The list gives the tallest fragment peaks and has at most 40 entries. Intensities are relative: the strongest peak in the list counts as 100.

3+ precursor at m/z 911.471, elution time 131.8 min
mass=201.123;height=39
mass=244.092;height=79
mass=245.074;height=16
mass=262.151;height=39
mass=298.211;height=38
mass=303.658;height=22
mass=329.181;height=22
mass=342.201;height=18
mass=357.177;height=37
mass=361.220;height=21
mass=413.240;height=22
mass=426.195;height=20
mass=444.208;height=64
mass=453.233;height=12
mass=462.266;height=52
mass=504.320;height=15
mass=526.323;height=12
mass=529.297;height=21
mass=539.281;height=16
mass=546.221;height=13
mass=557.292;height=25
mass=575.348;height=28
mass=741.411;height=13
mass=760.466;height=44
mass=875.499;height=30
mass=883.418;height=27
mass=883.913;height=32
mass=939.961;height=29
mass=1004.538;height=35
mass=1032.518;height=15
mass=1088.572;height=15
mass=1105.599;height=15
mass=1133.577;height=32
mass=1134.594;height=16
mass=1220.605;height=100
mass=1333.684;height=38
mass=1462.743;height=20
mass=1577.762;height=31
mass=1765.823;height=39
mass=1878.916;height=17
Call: SLQDIIAILGMDELSEEDK[+57.0215]LTVSR (very likely, 90%)
Mods: carbamidomethylation on K19
Molecular formula: C116H198N30O43S
Theoretical neutral mass: 2731.3950 Da
Matched intensity: 88%
Order not shown by the fragments: S1-L2, I6-A7, G10-M11, S23-R24
Labelled peaks: y10 1220.605, int QD 244.092, b4 444.208, y4 462.266, y6 760.466, y2 262.151, y15 1765.823, b2 201.123, y11 1333.684, int IIA 298.211, int LQD 357.177, y8 1004.538, y15++ isotope 883.913, y9 1133.577, y13 1577.762, y7 875.499, y16++ 939.961, y5 575.348, y15++ 883.418, b5 557.292, b3 329.181, int DIIA 413.240, a5 529.297, y3 361.220, y12 1462.743, b4-H2O 426.195, int DII 342.201, y16 1878.916, b5-H2O 539.281, y19++ 1088.572, b7 741.411

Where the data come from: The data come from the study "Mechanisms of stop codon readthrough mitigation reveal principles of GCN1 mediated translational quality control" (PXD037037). Organisms in this study: Caenorhabditis elegans and Homo sapiens. For digestion, trypsin was used. For these measurements the instrument was Q Exactive HF and fragmentation was done by HCD.